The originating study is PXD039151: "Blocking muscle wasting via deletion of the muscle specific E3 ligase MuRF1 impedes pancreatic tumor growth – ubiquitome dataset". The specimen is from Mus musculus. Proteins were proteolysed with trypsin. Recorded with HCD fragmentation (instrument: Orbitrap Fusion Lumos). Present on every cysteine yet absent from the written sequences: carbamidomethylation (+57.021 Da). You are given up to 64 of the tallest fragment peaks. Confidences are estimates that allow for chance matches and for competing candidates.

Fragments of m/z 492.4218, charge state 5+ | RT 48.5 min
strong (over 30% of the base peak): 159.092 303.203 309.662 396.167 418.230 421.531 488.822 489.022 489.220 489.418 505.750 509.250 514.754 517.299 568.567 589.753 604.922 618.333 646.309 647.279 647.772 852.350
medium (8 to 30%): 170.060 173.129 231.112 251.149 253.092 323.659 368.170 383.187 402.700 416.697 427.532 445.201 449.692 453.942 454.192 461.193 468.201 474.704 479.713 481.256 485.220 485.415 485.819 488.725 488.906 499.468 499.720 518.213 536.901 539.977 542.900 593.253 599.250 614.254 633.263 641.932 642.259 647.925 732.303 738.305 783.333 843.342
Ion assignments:
- 303.203: y3 +GVK
- 418.230: y4 +D
- 517.299: y5 +V
- 514.754: y10++
- 427.532: y12+++ +DH
- 542.900: y16+++
- 604.922: y17+++ +W
- 396.167: b3 +(pyro)-QFH
- 509.250: b4 +L
- 646.309: b5 +H
- 323.659: b5++
- 416.697: b6++ +W
- 445.201: b7++ +G
- 488.725: b8++ +S
- 589.753: b10++ +SD
- 647.279: b11++ +D
- 852.350: b15++
- 568.567: b15+++
- 614.254: b16+++ +H
- 647.925: b17+++ +T
- 738.305: b20+++ +VDG
- 505.750: y10-H2O++
- 479.713: b8-H2O++
- 843.342: b15-H2O++
- 231.112: a2
- 368.170: a3
- 481.256: a4
- 488.822: precursor-H2O^5
- 489.022: precursor-NH3^5
- 251.149: internal-HL
- 253.092: internal-DH
- 468.201: internal-HWGS
- 159.092: imm W
- 489.220: precursor-NH3^5 isotope
- 489.418: precursor-NH3^5 2nd isotope
Hits:
  (pyro)-QFHLHWGSSDDHGSEHTVDGVK (prob. 0.99)
PTMs: cyclisation to pyroglutamate on the N-terminus
Formula: C107H148N32O36
Theoretical neutral mass: 2457.0734 Da
Bond coverage: 15 of 21
Protein match: Carbonic anhydrase 3 (Ca3, P16015)
Observed mass: 2457.073 Da